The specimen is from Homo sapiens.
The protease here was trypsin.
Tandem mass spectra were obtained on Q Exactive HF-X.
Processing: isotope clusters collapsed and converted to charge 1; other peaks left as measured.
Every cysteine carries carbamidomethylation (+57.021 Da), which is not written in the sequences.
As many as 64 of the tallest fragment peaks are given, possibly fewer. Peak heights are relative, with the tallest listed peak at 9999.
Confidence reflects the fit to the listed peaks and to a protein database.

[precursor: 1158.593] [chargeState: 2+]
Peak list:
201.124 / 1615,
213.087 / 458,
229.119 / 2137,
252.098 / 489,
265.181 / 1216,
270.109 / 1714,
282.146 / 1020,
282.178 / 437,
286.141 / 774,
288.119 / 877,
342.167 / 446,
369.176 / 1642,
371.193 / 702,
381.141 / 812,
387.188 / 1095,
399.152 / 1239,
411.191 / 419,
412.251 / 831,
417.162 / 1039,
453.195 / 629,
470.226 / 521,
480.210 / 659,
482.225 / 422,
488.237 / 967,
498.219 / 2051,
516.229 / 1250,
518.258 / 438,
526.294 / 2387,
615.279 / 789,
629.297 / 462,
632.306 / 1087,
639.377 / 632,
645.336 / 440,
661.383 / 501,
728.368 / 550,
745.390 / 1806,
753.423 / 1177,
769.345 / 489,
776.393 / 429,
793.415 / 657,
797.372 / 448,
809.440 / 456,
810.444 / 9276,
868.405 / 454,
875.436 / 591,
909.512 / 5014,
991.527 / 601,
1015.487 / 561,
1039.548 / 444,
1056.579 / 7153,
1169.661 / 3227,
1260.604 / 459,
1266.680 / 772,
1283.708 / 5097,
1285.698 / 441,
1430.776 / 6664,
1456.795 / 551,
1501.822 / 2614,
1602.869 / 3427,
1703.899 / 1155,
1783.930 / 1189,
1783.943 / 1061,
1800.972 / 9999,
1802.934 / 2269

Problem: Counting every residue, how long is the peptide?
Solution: Residues: 21.

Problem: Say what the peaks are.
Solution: 201.124 a2, 229.119 b2, 265.181 y2, 270.109 int. EGT-H2O, 286.141 b3, 288.119 int. EGT, 369.176 b4-H2O, 371.193 int. PTTA, 387.188 b4, 412.251 y3, 417.162 int. EGTE, 488.237 a5, 498.219 b5-H2O, 516.229 b5, 518.258 int. PTTAF, 526.294 y4, 632.306 int. PTTAFN, 639.377 y5, 753.423 y6, 793.415 y7-NH3, 797.372 b8-H2O, 810.444 y7, 868.405 b9-H2O, 909.512 y8, 1039.548 y9-NH3, 1056.579 y9, 1169.661 y10, 1260.604 b12, 1266.680 y11-NH3, 1283.708 y11, 1430.776 y12, 1501.822 y13, 1602.869 y14, 1703.899 y15, 1783.930 y16-NH3, 1800.972 y16

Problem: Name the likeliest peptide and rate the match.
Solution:
* VEGTEPTTAFNLFVGNLNFNK(+4), probability 0.99

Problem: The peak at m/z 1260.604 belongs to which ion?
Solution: Peak at m/z 1260.604, assigned b12: the first 12 residues (VEGTEPTTAFNL), charge 1+.

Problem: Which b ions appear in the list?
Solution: b2, b3, b4, b5 and b12.

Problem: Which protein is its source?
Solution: Nucleolin (NCL, P19338), residues 298 to 318.